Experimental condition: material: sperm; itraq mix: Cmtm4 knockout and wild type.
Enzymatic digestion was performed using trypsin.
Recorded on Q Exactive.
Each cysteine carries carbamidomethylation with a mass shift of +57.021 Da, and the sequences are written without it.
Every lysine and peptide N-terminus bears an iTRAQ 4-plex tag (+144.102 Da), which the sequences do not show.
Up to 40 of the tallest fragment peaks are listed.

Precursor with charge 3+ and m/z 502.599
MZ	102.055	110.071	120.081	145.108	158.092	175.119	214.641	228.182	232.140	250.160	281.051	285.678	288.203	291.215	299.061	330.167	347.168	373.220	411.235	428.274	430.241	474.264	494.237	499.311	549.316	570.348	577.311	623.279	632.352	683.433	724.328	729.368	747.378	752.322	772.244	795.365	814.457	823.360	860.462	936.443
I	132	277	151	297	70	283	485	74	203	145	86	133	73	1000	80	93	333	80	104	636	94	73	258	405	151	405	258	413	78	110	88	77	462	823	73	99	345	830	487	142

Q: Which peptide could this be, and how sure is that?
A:
1) SN[Deamidated]FEEALAAHK (0.99)

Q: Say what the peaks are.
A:
291.215  y1
428.274  y2
214.641  y2++
499.311  y3
250.160  y3++
570.348  y4
285.678  y4++
683.433  y5
232.140  b1
347.168  b2
494.237  b3
623.279  b4
752.322  b5
823.360  b6
936.443  b7
724.328  a5
795.365  a6
102.055  E immonium
110.071  H immonium
120.081  F immonium
145.108  intact tag

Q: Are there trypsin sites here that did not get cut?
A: No missed sites.